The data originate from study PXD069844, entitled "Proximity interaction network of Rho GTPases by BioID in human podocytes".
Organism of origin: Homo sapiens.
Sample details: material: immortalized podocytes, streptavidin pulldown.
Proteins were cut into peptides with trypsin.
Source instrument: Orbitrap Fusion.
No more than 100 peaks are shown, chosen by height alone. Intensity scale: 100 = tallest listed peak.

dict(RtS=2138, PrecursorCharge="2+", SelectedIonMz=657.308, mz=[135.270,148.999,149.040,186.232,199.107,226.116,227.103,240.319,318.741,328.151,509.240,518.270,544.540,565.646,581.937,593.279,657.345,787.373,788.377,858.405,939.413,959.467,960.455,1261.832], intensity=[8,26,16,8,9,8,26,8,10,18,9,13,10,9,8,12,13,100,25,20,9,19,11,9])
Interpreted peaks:
787.373	y9
227.103	PE internal
788.377	y9 M+1
858.405	y10
959.467	y11
328.151	PET internal
518.270	y6
593.279	y13 2+
509.240	b6-H2O
199.107	PE-CO internal
226.116	b3
Likeliest peptide: GAPETAPGDGAGASR - 90%
Mods: none
Formula: C52H84N18O22
Explained intensity: 64%
Bonds covered: 6 of 14
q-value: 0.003
Protein's organism: Homo sapiens
Cleavage: one end was not made by the enzyme